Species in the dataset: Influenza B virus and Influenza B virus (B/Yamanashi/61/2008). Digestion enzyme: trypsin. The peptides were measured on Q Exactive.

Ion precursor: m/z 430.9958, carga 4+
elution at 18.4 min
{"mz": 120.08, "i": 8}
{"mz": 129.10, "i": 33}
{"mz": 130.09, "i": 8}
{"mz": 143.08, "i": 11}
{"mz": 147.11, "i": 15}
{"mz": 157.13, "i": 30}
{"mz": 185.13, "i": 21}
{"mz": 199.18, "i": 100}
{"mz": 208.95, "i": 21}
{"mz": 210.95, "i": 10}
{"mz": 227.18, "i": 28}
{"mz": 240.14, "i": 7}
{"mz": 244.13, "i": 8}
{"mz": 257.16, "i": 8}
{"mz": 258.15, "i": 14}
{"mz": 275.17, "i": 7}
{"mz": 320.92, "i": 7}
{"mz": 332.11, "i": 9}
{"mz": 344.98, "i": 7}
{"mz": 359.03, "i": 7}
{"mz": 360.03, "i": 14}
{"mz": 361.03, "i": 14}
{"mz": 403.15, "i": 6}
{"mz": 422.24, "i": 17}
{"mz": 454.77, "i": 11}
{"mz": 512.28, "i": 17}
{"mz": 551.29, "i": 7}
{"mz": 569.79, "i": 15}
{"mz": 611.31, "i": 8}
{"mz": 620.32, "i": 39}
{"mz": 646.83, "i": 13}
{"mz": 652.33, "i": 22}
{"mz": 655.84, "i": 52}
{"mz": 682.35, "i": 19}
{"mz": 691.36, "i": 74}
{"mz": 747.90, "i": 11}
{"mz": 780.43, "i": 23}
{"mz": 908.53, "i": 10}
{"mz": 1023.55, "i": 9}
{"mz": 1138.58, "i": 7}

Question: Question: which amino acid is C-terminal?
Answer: Lysine [K].

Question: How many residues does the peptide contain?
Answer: The peptide is 15 residues long.

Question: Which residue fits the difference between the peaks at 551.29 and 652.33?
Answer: Subtraction gives 101.04, which matches the residue mass of threonine (T) (101.05).

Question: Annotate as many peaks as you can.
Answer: 120.08 Imm-F | 129.10 y1-H2O | 130.09 y1-NH3 | 143.08 internal AA | 147.11 y1 | 157.13 internal LA-CO | 185.13 internal LA | 199.18 a2 | 227.18 b2 | 244.13 internal DK | 257.16 y2-H2O | 258.15 y2-NH3 | 275.17 y2 | 332.11 internal TDD | 403.15 internal ATDD | 422.24 y3 | 454.77 y7^2+ | 512.28 y8^2+ | 551.29 y4 | 569.79 y9^2+ | 611.31 y10-H2O^2+ | 620.32 y10^2+ | 646.83 y11-H2O^2+ | 652.33 y5 | 655.84 y11^2+ | 682.35 y12-H2O^2+ | 691.36 y12^2+ | 747.90 y13^2+ | 780.43 y6 | 908.53 y7 | 1023.55 y8 | 1138.58 y9

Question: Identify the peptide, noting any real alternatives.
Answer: {"ILLAATDDKKTEFQK": "99%"}

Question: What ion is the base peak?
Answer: Assignment for m/z 199.18: a2, i.e. the first 2 residues (IL), charge 1+, minus CO.